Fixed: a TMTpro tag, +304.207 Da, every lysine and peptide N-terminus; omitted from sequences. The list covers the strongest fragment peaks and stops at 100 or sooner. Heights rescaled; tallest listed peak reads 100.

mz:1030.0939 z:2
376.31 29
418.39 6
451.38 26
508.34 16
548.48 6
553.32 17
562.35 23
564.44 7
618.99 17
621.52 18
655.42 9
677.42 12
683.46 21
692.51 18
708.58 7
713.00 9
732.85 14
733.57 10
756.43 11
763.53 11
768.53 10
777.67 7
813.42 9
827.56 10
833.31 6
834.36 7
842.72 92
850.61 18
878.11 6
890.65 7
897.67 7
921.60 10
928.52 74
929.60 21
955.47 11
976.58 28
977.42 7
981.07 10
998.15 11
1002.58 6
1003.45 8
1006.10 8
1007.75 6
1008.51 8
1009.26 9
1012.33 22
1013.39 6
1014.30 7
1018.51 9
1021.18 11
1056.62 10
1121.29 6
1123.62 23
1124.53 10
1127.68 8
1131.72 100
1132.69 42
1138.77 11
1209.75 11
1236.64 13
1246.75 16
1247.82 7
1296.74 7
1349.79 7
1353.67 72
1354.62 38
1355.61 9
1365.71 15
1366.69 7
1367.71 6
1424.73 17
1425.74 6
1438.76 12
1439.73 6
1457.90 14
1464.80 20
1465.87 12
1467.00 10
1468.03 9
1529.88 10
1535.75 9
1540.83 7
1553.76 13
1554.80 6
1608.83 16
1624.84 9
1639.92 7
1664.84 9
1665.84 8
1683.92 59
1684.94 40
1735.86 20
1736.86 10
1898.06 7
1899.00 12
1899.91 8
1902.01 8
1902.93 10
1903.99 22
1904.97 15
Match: APGPWDPLASAAGLK
Probability: 99%
PTMs: only the fixed ones; Error: -1.3 ppm; Intensity explained: 44%; Cleavages seen: 11 of 14; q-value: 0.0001; From protein: DnaJ homolog subfamily B member 6 (DNAJB6, O75190); Protein positions: 288-302; Order not shown by the fragments: P2-G3, P4-W5, P7-L8
What each peak is: 376.31 (b1); 451.38 (y1); 564.44 (y2); 621.52 (y3); 692.51 (y4); 763.53 (y5); 813.42 (b5); 842.72 (y14^2); 850.61 (y6); 921.60 (y7); 928.52 (b6); 929.60 (b6 isotope); 1021.18 (prec-H2O^2); 1131.72 (y9); 1132.69 (y9 isotope); 1138.77 (b8); 1209.75 (b9); 1246.75 (y10); 1247.82 (y10 isotope); 1296.74 (b10); 1349.79 (b11-H2O); 1438.76 (b12); 1439.73 (b12 isotope); 1529.88 (y12); 1608.83 (b14); 1683.92 (y14); 1684.94 (y14 isotope)

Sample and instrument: Origin (species): Homo sapiens. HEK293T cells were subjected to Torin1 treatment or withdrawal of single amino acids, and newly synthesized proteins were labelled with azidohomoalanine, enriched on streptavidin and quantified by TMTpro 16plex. Sample conditions: strain: HEK293T; material: cultured cells; extract: AHA-labelled newly synthesized proteins, streptavidin enrichment. Cleaved with trypsin. Note that the data were acquired on Orbitrap Fusion Lumos with CID fragmentation. Fragment masses are of low resolution, good to about 0.5 m/z.